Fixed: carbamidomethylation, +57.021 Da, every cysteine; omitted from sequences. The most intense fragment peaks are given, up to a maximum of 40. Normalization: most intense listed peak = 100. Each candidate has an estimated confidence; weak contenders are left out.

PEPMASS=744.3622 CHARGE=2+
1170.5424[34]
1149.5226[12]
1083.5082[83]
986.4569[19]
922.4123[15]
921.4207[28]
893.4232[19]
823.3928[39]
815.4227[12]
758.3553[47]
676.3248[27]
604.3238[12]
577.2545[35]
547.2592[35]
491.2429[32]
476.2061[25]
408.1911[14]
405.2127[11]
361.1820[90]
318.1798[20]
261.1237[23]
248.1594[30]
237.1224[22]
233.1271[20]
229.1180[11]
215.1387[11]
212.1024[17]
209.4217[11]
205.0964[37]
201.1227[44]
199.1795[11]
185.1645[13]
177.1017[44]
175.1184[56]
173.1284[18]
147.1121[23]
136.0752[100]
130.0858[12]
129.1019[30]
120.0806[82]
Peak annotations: 136.0752: Imm-Y, 361.1820: y3, 1083.5082: y9, 120.0806: Imm-F, 175.1184: y1, 201.1227: int(IS), 177.1017: a2, 823.3928: y7, 205.0964: b2, 577.2545: y5, 1170.5424: y10, 676.3248: y6, 476.2061: y4, 261.1237: int(PY), 318.1798: b3, 233.1271: int(PY-CO), 986.4569: y8, 173.1284: int(IS-CO), 408.1911: int(PYF), 405.2127: b4
Peptide matches:
1. GFISPYFVTDADR (0.99)
Modifications: none | Theoretical neutral mass: 1486.7092 Da | Precursor error: +0.4 ppm | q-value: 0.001

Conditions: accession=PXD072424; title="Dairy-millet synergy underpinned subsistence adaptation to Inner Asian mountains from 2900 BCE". Recorded for this sample: organism: Homo sapiens; material: dental calculus; extract: EDTA demineralization, FASP tryptic digest. The enzyme used for digestion was trypsin. For these measurements the instrument was Q Exactive HF.